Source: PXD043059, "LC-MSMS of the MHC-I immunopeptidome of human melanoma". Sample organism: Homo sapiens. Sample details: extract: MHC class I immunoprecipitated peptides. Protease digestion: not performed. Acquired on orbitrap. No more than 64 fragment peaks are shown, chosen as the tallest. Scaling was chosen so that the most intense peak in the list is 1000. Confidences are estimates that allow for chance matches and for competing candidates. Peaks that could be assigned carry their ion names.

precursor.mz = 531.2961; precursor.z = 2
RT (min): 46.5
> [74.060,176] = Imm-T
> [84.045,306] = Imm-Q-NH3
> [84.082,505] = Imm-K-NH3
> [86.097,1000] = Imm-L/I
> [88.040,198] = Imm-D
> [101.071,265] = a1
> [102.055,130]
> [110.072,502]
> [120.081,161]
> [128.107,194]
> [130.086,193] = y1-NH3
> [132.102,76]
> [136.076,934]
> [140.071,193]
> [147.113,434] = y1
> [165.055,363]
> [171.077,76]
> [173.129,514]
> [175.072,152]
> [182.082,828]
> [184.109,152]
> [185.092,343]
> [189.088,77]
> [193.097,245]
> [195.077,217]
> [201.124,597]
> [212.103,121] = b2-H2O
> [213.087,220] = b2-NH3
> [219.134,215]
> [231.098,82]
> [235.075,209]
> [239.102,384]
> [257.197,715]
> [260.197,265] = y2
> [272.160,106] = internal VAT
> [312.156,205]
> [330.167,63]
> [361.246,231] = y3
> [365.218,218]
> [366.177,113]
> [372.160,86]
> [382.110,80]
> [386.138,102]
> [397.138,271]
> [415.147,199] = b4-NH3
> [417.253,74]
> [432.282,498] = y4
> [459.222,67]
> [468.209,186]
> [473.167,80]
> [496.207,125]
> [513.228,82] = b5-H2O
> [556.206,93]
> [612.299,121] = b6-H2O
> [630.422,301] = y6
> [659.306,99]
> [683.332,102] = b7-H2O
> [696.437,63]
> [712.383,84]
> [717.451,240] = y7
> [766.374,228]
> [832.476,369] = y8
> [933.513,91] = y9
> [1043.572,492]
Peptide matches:
1. QTDSVVATLK (very high)
PTMs: none; Elemental formula: C45H80N12O17; Mass error: +1.1 ppm; Bond coverage: 8 of 9; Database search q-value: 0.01; Protein: Porphobilinogen deaminase (HMBS, P08397); Observed mass: 1060.578 Da